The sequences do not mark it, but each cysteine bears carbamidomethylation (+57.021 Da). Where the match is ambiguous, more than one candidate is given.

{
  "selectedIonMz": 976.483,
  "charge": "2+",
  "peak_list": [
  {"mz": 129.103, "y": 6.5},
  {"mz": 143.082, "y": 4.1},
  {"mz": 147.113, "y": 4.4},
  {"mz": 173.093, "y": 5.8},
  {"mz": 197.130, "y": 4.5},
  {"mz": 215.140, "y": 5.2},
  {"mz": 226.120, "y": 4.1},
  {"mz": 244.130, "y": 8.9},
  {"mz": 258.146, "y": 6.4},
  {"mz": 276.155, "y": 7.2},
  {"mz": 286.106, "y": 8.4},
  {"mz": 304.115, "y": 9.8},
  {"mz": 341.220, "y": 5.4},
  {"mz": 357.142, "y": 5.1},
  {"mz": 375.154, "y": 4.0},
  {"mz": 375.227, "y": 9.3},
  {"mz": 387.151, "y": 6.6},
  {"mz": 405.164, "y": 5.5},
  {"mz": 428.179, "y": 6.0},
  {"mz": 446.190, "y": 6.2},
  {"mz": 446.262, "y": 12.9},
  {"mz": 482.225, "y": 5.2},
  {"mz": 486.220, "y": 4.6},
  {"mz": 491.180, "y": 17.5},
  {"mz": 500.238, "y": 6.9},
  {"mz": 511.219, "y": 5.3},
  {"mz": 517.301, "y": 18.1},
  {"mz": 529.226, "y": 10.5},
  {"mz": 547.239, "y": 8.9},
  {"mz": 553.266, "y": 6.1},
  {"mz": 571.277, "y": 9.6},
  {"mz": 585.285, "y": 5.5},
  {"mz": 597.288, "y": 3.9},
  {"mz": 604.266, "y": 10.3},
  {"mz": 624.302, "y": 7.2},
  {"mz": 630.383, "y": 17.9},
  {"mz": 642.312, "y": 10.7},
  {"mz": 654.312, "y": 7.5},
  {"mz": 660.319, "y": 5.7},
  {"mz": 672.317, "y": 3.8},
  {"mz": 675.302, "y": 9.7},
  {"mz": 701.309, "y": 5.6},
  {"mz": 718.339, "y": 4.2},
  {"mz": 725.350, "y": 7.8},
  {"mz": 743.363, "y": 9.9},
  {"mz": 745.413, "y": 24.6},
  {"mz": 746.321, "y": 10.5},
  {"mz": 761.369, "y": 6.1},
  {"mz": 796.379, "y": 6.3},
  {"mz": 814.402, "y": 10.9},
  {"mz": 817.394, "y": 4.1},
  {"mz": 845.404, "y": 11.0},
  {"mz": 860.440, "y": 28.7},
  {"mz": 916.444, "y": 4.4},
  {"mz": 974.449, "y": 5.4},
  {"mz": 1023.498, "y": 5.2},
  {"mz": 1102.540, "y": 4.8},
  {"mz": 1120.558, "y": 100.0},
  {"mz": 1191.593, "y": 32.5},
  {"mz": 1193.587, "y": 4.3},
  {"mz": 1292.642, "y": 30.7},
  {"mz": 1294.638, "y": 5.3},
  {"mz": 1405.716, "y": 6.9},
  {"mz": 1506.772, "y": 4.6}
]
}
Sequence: AATSDTLTAPYN[Deamidated]DIAAVEK (confident, 99%)
Mods: deamidation on N12
Molecular formula: C84H134N20O33
Calculated monoisotopic mass: 1950.9422 Da
Share of listed intensity explained: 77%
Bond coverage: 16 of 18
Order not fixed by the main ion series: S4-D5
Assigned peaks: 129.103 y1-H2O | 143.082 b2 | 147.113 y1 | 173.093 int(AT) | 197.130 int(TL-H2O) | 215.140 int(TL) | 226.120 b3-H2O | 244.130 b3 | 258.146 y2-H2O | 276.155 y2 | 286.106 int(TSD-H2O) | 304.115 int(TSD) | 375.154 int(ATSD) | 375.227 y3 | 405.164 int(TSDT) | 428.179 b5-H2O | 446.190 b5 | 446.262 y4 | 491.180 int(PYN[Deamidated]D) | 517.301 y5 | 529.226 b6-H2O | 547.239 b6 | 604.266 int(PYN[Deamidated]DI) | 630.383 y6 | 642.312 b7-H2O | 660.319 b7 | 675.302 int(PYN[Deamidated]DIA) | 743.363 b8-H2O | 745.413 y7 | 761.369 b8 | 814.402 b9-H2O | 860.440 y8 | 1023.498 y9 | 1102.540 y10-H2O | 1120.558 y10 | 1191.593 y11 | 1292.642 y12 | 1405.716 y13 | 1506.772 y14

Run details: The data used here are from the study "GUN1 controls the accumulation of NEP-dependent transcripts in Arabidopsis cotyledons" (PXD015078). The sample is from Arabidopsis thaliana. Experimental condition: strain: Col-0; genotype: wild type; material: seedlings (cotyledons); treatment: none (no lincomycin); time: 6 days after sowing; extract: soluble protein fraction. Proteins were proteolysed with trypsin. Instrument: Q Exactive.